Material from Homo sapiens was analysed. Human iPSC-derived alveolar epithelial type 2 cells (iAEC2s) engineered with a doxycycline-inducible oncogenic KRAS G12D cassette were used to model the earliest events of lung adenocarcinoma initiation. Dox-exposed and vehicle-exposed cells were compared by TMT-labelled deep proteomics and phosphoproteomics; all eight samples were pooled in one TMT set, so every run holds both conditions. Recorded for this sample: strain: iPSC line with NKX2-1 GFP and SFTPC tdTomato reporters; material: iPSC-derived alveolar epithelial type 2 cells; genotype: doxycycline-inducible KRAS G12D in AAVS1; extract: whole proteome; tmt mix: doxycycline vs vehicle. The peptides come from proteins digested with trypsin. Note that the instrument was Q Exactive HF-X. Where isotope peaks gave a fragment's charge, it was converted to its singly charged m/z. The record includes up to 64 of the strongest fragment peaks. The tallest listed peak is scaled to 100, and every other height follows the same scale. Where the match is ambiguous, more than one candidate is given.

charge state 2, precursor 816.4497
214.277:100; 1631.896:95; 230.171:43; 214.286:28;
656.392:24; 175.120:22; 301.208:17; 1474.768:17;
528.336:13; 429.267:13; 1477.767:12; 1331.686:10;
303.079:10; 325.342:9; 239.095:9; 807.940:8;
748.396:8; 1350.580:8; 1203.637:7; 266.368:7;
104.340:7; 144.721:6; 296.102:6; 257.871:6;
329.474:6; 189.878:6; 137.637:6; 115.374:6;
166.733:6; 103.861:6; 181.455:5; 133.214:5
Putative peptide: (tmt)-AQVQVESQLSSAR (confidence 99%)
Molecular formula: C65[13C]4H119N20[15N]O24
Calculated monoisotopic mass: 1630.8841 Da
Error: +0.4 ppm
Matched intensity: 49%
Bond coverage: 6 of 12
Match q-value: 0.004
Source protein: Thioredoxin domain-containing protein 11 (TXNDC11, Q6PKC3)
Species: Homo sapiens
Neutral mass: 1630.885 Da
Peak annotations: 175.120 = y1, 230.171 = intact tag, 301.208 = b1, 429.267 = b2, 528.336 = b3, 656.392 = b4, 748.396 = y7, 807.940 = precursor-NH3 2+, 1203.637 = y11, 1331.686 = y12, 1631.896 = precursor